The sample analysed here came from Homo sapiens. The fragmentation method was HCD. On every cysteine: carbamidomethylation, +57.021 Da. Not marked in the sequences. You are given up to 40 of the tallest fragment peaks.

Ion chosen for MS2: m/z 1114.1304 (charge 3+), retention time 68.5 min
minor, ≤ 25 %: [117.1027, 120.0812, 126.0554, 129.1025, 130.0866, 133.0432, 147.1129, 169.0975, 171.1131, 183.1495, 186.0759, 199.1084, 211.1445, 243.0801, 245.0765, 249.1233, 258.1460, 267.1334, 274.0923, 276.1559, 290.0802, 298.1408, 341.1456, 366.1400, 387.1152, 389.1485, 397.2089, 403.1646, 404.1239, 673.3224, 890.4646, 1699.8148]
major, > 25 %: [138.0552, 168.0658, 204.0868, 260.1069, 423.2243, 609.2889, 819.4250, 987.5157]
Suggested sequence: [Acetyl]-CELDENNTPMCVCQDPTSCPAPIGEFEK [good, 90%]
Modifications: acetylation on the N-terminus; Formula: C136H210N36O52S5; Mass error: +5.8 ppm; Protein's organism: Homo sapiens; Observed mass: 3339.369 Da; Residues the ladder does not order: C1-C19, P22-I23, G24-E25
Peak identities: imm. F 120.0812, y1-H2O 129.1025, y1-NH3 130.0866, imm. C(cam) 133.0432, y1 147.1129, y2-H2O 258.1460, y2 276.1559, int. QDP 341.1456, int. PIGE 397.2089, int. CQD 404.1239, y3 423.2243, y5 609.2889, int. PIGEFE 673.3224, y7 819.4250, y8 890.4646, y9 987.5157